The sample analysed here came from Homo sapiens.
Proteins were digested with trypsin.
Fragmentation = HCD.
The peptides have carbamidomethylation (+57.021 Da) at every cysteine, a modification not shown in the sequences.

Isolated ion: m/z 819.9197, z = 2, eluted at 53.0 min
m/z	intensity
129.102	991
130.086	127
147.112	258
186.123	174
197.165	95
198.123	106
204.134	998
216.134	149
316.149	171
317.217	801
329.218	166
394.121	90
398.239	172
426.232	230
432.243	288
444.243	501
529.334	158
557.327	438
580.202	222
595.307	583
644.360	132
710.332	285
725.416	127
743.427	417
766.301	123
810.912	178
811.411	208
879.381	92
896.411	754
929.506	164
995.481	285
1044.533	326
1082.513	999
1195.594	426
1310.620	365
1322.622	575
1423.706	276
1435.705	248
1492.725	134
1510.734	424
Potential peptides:
  KSLDISVWDYDIGK - 0.99
Modified residues: none; Bond coverage: 13 of 13; Source protein: Rabphilin-3A (RPH3A, Q9Y2J0); Residues: 633-646; Protein's organism: Homo sapiens; Observed mass: 1637.825 Da; Order taken from the database: none
Assignments: 129.102 [y1-H2O], 130.086 [y1-NH3], 147.112 [y1], 186.123 [y2-H2O], 198.123 [b2-H2O], 204.134 [y2], 216.134 [b2], 316.149 [internal-SLD], 317.217 [y3], 329.218 [b3], 394.121 [internal-DYD], 426.232 [b4-H2O], 432.243 [y4], 444.243 [b4], 529.334 [a5], 557.327 [b5], 580.202 [internal-WDYD], 595.307 [y5], 644.360 [b6], 710.332 [y6], 725.416 [b7-H2O], 743.427 [b7], 810.912 [precursor-H2O²⁺], 811.411 [precursor-NH3²⁺], 879.381 [y7-NH3], 896.411 [y7], 929.506 [b8], 995.481 [y8], 1044.533 [b9], 1082.513 [y9], 1195.594 [y10], 1310.620 [y11], 1322.622 [b11], 1423.706 [y12], 1435.705 [b12], 1492.725 [b13], 1510.734 [y13]